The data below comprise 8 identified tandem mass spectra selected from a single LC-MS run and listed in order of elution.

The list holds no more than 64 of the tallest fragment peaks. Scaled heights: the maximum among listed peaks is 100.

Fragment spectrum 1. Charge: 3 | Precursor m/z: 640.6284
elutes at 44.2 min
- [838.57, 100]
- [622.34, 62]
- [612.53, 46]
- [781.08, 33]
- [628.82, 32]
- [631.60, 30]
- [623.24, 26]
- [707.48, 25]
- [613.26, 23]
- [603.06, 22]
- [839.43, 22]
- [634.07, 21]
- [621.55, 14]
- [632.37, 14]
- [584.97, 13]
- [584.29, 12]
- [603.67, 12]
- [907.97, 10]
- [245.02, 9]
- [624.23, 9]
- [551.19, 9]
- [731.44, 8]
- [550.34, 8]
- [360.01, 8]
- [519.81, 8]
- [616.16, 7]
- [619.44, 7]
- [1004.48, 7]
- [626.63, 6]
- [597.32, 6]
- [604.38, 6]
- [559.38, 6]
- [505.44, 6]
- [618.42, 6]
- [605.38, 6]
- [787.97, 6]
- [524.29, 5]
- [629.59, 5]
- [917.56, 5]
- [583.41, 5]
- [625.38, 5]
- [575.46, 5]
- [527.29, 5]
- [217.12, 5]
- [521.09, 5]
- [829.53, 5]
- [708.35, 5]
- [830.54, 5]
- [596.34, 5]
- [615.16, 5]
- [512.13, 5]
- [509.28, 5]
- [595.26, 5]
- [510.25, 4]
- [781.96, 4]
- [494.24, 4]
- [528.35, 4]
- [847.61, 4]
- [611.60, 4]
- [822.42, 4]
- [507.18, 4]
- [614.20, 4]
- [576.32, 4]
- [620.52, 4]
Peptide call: DEDFM[Oxidation]VEFSETSLKAR - high, 90%
Theoretical neutral mass: 1918.8619 Da
Precursor error: +0.8 ppm
Peaks accounted for: y14^2 = 838.57 | y13^2 = 781.08 | y12^2 = 707.48 | y11^2 = 634.07 | y10^2 = 584.29 | b2 = 245.02 | b3 = 360.01 | y9^2 = 519.81 | a2 = 217.12 | b4 = 507.18

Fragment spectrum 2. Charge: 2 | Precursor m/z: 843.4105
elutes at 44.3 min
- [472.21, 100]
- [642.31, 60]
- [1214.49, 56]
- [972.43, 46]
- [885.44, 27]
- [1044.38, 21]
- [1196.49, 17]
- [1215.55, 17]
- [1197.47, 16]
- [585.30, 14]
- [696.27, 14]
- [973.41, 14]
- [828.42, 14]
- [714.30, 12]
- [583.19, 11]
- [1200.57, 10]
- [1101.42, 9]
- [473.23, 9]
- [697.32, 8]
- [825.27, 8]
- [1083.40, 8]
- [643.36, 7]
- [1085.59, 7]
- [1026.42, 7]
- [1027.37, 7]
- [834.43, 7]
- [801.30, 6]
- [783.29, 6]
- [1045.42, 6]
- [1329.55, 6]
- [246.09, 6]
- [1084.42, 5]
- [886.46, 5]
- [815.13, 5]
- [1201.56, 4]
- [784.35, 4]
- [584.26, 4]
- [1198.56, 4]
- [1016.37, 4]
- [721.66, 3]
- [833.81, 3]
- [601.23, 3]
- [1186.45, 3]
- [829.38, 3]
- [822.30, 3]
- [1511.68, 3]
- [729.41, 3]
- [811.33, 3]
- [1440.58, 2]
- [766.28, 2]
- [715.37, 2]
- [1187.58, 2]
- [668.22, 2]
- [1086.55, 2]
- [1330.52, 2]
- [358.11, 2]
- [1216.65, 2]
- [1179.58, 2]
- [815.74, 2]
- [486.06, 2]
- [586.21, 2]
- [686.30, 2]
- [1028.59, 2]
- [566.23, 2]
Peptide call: ENLEDISGWGLPEAR - very high, 99%
Theoretical neutral mass: 1684.8057 Da
Precursor error: +0.5 ppm
Peaks accounted for: y4 = 472.21 | y6 = 642.31 | b11 = 1214.49 | y9 = 972.43 | y8 = 885.44 | b9 = 1044.38 | b11-18 = 1196.49 | b11 isotope = 1215.55 | y5 = 585.30 | b6-18 = 696.27 | y9 isotope = 973.41 | y7 = 828.42 | b6 = 714.30 | b5-18 = 583.19 | y11 = 1200.57 | b10 = 1101.42 | y4 isotope = 473.23 | b10-18 = 1083.40 | y6 isotope = 643.36 | y10 = 1085.59 | b9-18 = 1026.42 | parent-18^2 = 834.43 | b7 = 801.30 | b7-18 = 783.29 | b9 isotope = 1045.42 | y12 = 1329.55 | y2 = 246.09 | y8 isotope = 886.46 | y11 isotope = 1201.56 | a9 = 1016.37 | b5 = 601.23 | a11 = 1186.45 | y7 isotope = 829.38 | b14 = 1511.68 | y7-17 = 811.33 | b13 = 1440.58 | b6 isotope = 715.37 | y10 isotope = 1086.55 | y12 isotope = 1330.52 | y3-17 = 358.11 | y5 isotope = 586.21 | a6 = 686.30

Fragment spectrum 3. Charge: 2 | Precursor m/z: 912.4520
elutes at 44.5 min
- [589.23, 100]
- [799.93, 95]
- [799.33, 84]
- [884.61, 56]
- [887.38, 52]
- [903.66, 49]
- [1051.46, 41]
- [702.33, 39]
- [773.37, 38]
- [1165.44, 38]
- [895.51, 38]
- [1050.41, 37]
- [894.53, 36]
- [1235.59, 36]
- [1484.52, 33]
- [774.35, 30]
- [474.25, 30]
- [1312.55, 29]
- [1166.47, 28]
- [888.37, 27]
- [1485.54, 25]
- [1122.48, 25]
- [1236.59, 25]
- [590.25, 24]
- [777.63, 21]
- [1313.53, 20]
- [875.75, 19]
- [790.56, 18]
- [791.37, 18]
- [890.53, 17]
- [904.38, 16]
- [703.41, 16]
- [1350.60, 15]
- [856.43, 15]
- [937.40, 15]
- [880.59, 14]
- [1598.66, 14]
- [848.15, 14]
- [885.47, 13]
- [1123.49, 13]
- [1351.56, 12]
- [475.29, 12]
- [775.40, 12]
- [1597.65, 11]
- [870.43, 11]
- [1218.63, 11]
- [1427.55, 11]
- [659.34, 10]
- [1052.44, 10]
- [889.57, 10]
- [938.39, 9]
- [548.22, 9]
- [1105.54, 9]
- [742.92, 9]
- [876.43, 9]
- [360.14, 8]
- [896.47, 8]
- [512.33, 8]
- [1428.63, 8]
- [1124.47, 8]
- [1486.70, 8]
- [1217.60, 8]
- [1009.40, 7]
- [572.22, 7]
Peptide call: IILGDFDYNAIDNANR - very high, 99%
Theoretical neutral mass: 1822.8850 Da
Precursor error: +2.4 ppm
Peaks accounted for: y5 = 589.23 | y14^2 = 799.33 | y8 = 887.38 | parent-18^2 = 903.66 | b9 = 1051.46 | y6 = 702.33 | y7 = 773.37 | y10 = 1165.44 | y9 = 1050.41 | b11 = 1235.59 | y13 = 1484.52 | y4 = 474.25 | y11 = 1312.55 | y10 isotope = 1166.47 | y8 isotope = 888.37 | y13 isotope = 1485.54 | b10 = 1122.48 | b11 isotope = 1236.59 | y5 isotope = 590.25 | y11 isotope = 1313.53 | y6 isotope = 703.41 | b12 = 1350.60 | b8 = 937.40 | b10 isotope = 1123.49 | b12 isotope = 1351.56 | y4 isotope = 475.29 | y14 = 1597.65 | y8-17 = 870.43 | b11-17 = 1218.63 | y12 = 1427.55 | b6 = 659.34 | b9 isotope = 1052.44 | b8 isotope = 938.39 | b10-17 = 1105.54 | y13^2 = 742.92 | y3 = 360.14 | b5 = 512.33 | y12 isotope = 1428.63 | b11-18 = 1217.60 | y5-17 = 572.22

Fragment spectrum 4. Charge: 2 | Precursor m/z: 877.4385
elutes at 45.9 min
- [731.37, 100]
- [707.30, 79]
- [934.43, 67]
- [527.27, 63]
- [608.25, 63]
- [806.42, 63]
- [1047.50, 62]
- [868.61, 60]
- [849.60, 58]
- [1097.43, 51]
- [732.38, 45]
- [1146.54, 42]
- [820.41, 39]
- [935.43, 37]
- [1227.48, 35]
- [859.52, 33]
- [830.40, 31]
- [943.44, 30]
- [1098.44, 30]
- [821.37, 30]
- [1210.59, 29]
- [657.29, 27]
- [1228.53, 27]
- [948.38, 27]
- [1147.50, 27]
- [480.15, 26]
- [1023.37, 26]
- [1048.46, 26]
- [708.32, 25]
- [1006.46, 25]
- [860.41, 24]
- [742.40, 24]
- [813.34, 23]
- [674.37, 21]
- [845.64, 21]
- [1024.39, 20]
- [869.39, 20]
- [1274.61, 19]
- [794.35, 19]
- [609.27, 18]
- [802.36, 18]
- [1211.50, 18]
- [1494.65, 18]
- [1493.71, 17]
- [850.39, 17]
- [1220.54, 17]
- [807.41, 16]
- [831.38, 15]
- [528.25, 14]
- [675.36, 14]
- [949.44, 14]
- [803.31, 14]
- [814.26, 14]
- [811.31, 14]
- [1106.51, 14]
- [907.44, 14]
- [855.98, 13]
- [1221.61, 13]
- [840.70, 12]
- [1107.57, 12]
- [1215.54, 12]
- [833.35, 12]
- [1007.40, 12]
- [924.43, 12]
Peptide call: AAWSQLYGAVVQAM[Oxidation]SR - high, 90%
Theoretical neutral mass: 1752.8617 Da
Precursor error: +0.4 ppm
Peaks accounted for: y6 = 707.30 | y9 = 934.43 | b5-17 = 527.27 | y5 = 608.25 | y7 = 806.42 | b10 = 1047.50 | parent-18^2 = 868.61 | y10 = 1097.43 | b11 = 1146.54 | b7 = 820.41 | y9 isotope = 935.43 | y10 isotope = 1098.44 | y11 = 1210.59 | b6 = 657.29 | b9 = 948.38 | b11 isotope = 1147.50 | y4 = 480.15 | b10 isotope = 1048.46 | y6 isotope = 708.32 | b12 = 1274.61 | y5 isotope = 609.27 | b7-18 = 802.36 | y11 isotope = 1211.50 | y7 isotope = 807.41 | b5-17 isotope = 528.25 | b9 isotope = 949.44

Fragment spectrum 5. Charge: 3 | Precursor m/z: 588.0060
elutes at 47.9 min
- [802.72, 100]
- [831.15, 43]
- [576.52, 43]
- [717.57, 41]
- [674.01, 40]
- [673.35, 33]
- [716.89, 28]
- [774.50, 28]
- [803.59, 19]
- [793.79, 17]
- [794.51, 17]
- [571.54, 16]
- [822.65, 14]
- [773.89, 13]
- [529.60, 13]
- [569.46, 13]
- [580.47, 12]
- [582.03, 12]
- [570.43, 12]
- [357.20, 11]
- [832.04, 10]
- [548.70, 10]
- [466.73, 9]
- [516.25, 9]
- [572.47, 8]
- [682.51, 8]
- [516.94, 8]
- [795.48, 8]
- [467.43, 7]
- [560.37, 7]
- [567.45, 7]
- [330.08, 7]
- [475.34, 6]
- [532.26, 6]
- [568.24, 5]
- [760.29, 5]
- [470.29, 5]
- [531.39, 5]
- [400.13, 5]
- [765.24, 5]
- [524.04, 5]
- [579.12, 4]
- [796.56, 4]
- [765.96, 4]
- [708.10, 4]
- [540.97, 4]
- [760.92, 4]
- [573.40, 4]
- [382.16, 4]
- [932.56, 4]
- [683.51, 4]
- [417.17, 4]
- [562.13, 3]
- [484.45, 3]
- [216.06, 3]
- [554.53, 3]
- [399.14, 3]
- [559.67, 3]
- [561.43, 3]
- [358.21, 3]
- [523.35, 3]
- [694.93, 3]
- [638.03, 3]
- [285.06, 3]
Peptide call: TGGNSWQVHLVLLPIK - very high, 98%
Theoretical neutral mass: 1760.9937 Da
Precursor error: +1.4 ppm
Peaks accounted for: y14^2 = 802.72 | y15^2 = 831.15 | y11^2 = 673.35 | y12^2 = 716.89 | y13^2 = 773.89 | y10^2 = 580.47 | y3 = 357.20 | y8^2 = 466.73 | y6 = 682.51 | b4 = 330.08 | y4 = 470.29 | b5-17 = 400.13 | b10^2 = 540.97 | y8 = 932.56 | y6 isotope = 683.51 | b5 = 417.17 | b9^2 = 484.45 | b3 = 216.06 | b5-18 = 399.14 | y3 isotope = 358.21

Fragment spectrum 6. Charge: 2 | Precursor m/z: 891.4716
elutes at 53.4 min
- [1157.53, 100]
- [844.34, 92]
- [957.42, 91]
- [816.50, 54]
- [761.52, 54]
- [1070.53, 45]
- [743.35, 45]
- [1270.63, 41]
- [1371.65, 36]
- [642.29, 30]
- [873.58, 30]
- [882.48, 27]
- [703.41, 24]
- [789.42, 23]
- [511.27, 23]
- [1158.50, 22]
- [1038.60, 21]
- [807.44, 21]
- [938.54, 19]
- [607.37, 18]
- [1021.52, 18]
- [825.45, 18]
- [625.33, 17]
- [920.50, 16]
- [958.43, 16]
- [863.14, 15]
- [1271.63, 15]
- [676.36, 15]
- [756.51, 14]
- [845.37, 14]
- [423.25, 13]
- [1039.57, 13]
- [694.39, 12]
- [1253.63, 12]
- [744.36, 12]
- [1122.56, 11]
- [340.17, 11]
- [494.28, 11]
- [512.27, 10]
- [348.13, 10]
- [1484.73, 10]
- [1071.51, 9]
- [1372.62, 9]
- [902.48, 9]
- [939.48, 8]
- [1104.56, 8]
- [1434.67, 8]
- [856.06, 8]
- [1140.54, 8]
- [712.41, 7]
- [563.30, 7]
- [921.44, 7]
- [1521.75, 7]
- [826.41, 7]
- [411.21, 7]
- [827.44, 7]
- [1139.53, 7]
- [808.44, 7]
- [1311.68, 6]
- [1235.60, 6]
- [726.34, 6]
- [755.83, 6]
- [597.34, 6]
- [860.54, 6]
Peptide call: APELTLSLLTTMYNSK - very high, 99%
Theoretical neutral mass: 1780.9281 Da
Precursor error: +0.3 ppm
Peaks accounted for: y10 = 1157.53 | y7 = 844.34 | y8 = 957.42 | y9 = 1070.53 | y6 = 743.35 | y11 = 1270.63 | y12 = 1371.65 | y5 = 642.29 | parent-18^2 = 882.48 | y4 = 511.27 | y10 isotope = 1158.50 | b8-18 or y14^2 = 807.44 | b9 = 938.54 | b6-18 = 607.37 | b10-18 = 1021.52 | b8 = 825.45 | b6 = 625.33 | b9-18 = 920.50 | y8 isotope = 958.43 | y7 isotope = 845.37 | b7-18 = 694.39 | b12-18 or y11-17 = 1253.63 | y6 isotope = 744.36 | b11-18 = 1122.56 | b5-18 = 494.28 | b5 = 512.27 | y3 = 348.13 | y13 = 1484.73 | y9 isotope = 1071.51 | y12 isotope = 1372.62 | b13 = 1434.67 | y15^2 = 856.06 | b7 = 712.41 | b9-18 isotope = 921.44 | b4 = 411.21 | y10-18 = 1139.53 | y6-17 = 726.34 | a6 = 597.34

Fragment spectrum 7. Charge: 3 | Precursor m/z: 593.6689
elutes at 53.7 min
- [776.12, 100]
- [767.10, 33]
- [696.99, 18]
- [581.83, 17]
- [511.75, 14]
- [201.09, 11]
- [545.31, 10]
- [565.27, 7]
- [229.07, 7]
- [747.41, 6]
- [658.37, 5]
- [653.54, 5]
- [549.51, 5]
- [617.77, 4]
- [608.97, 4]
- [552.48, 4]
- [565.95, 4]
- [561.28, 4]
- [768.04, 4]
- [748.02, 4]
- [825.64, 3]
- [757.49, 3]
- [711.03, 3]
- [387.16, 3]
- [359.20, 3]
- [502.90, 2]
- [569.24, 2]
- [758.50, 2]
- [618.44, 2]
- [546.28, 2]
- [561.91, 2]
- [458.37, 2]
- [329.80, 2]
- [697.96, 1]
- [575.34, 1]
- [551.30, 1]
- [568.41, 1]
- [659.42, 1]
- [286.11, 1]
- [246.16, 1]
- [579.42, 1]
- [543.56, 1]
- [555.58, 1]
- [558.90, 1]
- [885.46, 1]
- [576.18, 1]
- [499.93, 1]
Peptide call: DLGTSLGHLQVLWLAR - very high, 99%
Theoretical neutral mass: 1777.9839 Da
Precursor error: +0.5 ppm
Peaks accounted for: y14^2 = 776.12 | y14-18^2 or b14^2 = 767.10 | y12^2 = 696.99 | b10^2 = 511.75 | a2 = 201.09 | y4 = 545.31 | y13^2 = 747.41 | y5 = 658.37 | y11^2 = 653.54 | b12^2 = 617.77 | b12-18^2 = 608.97 | b11^2 = 561.28 | y6 = 757.49 | b13^2 = 711.03 | b4 = 387.16 | y3 = 359.20 | b10-18^2 = 502.90 | b6-18 = 569.24 | y4 isotope = 546.28 | y5 isotope = 659.42

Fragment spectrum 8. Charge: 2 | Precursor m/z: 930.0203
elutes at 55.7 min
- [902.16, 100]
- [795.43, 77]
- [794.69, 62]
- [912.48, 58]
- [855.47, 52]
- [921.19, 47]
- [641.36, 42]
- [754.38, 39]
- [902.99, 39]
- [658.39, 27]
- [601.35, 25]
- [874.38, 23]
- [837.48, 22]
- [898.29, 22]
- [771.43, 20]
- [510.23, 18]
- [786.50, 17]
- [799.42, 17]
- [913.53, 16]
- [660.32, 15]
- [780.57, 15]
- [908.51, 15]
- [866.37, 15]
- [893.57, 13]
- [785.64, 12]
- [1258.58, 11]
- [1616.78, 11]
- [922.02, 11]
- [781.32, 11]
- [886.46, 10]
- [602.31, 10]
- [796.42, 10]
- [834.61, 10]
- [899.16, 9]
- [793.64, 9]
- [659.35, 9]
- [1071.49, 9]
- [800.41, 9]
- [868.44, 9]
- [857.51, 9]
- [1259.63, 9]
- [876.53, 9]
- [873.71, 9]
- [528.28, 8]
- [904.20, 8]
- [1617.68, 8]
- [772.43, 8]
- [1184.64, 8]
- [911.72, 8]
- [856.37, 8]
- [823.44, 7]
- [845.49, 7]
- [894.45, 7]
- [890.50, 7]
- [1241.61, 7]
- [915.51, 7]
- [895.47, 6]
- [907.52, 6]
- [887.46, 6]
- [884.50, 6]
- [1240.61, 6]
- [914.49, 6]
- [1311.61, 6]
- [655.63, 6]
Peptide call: LEVLTMTNSVLGPPFLK - high, 90%
Theoretical neutral mass: 1858.0274 Da
Precursor error: -0.7 ppm
Peaks accounted for: b8 = 902.16 | parent-18^2 = 921.19 | y6-17 = 641.36 | y7-17 = 754.38 | b8 isotope = 902.99 | y6 = 658.39 | y5 = 601.35 | y7 = 771.43 | b12 = 1258.58 | y15 = 1616.78 | y5 isotope = 602.31 | y10 or b10-17 = 1071.49 | b12 isotope = 1259.63 | y16^2 = 873.71 | a5 = 528.28 | y15 isotope = 1617.68 | y7 isotope = 772.43 | b11-17 = 1184.64 | b12-17 = 1241.61 | b8-18 = 884.50 | b12-18 = 1240.61

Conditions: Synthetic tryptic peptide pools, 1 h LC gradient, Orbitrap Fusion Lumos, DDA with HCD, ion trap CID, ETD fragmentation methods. For these spectra the fragmentation method was CID. Expect fragment mass errors of up to 0.5 m/z. The peptides are synthetic standards.